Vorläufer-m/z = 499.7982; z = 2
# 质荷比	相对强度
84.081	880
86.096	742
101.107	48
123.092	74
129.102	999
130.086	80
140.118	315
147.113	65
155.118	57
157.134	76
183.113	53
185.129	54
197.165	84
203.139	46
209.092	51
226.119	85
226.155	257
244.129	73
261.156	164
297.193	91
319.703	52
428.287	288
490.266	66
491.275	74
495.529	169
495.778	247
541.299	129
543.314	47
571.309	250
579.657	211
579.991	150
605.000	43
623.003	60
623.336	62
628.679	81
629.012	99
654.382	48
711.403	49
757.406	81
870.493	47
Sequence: KIVDDPKAL (99%)
Mass error: +1.1 ppm
Intensity explained: 39%
Bond coverage: 5 of 8
From protein: STE20/SPS1-related proline-alanine-rich protein kinase (STK39, Q9UEW8)
Taxon: Homo sapiens
Precursor neutral mass: 997.582 Da
Interpreted peaks:
  84.08 Imm-K-NH3
  86.10 Imm-L/I
  101.11 a_1+
  185.13 y_2-H2O+
  203.14 y_2+
  297.19 int. PKA
  428.29 y_4+
  543.31 y_5+
  571.31 b_5+
  757.41 y_7+
  870.49 y_8+

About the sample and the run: Species of origin: Homo sapiens. Conditions of this sample: run type: fraction series; strain: SK-N-MC expressing HLA-A*02:01; material: cells; health: Ewing sarcoma; treatment: interferon gamma; dose: 100 IU/mL; time: 24 h; extract: HLA class I peptides (bb7.2 immunoprecipitation); fraction: 4. The peptides were not produced by a protease digestion step. Instrument = Orbitrap Fusion; fragmentation = HCD.